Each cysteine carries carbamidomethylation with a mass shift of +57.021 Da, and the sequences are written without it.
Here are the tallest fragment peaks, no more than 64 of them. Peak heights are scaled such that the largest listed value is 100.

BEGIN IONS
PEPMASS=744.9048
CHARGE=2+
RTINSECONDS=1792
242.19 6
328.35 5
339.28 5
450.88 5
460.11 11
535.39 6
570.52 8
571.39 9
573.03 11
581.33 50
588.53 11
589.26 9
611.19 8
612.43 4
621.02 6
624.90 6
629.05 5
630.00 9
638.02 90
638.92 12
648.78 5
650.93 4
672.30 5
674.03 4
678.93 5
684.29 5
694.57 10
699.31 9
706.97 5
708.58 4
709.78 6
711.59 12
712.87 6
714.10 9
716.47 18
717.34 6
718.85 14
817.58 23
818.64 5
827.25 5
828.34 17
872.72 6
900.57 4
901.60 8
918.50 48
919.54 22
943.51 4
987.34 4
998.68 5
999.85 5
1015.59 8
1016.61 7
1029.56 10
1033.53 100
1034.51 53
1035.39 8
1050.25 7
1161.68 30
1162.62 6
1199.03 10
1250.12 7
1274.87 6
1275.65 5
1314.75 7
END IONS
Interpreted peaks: 328.35 b(3), 460.11 y(4) or y(8) 2+, 571.39 b(5), 581.33 y(10) 2+, 588.53 y(5), 638.02 y(11) 2+, 672.30 b(6), 694.57 y(12) 2+, 699.31 y(6)-NH3, 716.47 y(6), 717.34 y(6) isotope, 817.58 y(7), 818.64 y(7) isotope, 900.57 y(8)-H2O, 901.60 b(8), 918.50 y(8), 919.54 y(8) isotope, 1015.59 y(9)-H2O, 1029.56 b(9), 1033.53 y(9), 1034.51 y(9) isotope, 1161.68 y(10), 1162.62 y(10) isotope, 1274.87 y(11), 1314.75 b(12)
Plausible peptides:
1. TILKDTTQQGLDR - 0.99
PTMs: none
Formula: C62H109N19O23
Monoisotopic mass: 1487.7944 Da
Precursor error: +0.5 ppm
Matched intensity: 67%
Bonds covered: 10 of 12

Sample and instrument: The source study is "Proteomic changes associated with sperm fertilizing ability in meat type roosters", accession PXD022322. The sample analysed here came from Gallus gallus. Sample conditions: material: spermatozoa. Cleaved with trypsin. The experiment used LTQ Orbitrap Velos as its mass spectrometer. Low-resolution MS/MS; allow 0.5 m/z on fragment masses.